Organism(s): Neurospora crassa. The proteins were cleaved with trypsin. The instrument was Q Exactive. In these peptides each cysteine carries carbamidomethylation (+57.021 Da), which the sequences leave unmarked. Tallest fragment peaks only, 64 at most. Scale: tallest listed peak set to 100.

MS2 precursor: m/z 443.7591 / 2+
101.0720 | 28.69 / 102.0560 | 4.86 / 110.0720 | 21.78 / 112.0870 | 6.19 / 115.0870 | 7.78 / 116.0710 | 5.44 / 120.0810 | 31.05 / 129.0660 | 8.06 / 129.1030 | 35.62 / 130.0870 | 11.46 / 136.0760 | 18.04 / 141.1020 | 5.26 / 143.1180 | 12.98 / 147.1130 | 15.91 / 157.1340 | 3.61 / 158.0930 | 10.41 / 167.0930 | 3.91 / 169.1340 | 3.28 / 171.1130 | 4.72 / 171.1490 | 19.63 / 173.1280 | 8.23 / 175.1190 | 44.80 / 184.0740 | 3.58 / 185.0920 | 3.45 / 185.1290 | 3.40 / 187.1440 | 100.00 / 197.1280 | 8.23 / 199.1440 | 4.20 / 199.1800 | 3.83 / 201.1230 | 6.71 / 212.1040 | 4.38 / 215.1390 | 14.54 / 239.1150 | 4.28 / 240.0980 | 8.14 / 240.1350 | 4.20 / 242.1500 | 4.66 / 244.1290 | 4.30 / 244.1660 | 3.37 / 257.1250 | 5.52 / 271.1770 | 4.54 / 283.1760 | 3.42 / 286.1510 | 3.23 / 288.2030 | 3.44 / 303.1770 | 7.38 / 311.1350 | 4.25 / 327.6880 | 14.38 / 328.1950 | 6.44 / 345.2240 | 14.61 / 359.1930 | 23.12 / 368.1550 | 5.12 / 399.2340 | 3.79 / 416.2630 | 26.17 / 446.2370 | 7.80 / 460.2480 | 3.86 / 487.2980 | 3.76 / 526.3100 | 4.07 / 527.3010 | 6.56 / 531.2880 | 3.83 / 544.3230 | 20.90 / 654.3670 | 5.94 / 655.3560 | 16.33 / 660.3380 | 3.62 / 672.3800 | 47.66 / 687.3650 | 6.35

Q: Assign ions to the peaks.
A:
175.1190: y1
288.2030: y2
345.2240: y3
416.2630: y4
544.3230: y5
672.3800: y6
215.1390: b2
158.0930: y1-NH3
271.1770: y2-NH3
328.1950: y3-NH3
399.2340: y4-NH3
655.3560: y6-NH3
197.1280: b2-H2O
187.1440: a2
129.0660: internal AG
143.1180: internal GI-CO
171.1130: internal GI
242.1500: internal LQ
257.1250: internal QQ
101.0720: Q immonium
112.0870: R-NH3 immonium

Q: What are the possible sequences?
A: TLQQAGIR
Confidence in the match: firm

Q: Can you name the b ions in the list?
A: b2.

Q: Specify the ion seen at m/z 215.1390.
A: The signal at m/z 215.1390 corresponds to b2, namely the first 2 residues (TL), charge 1+.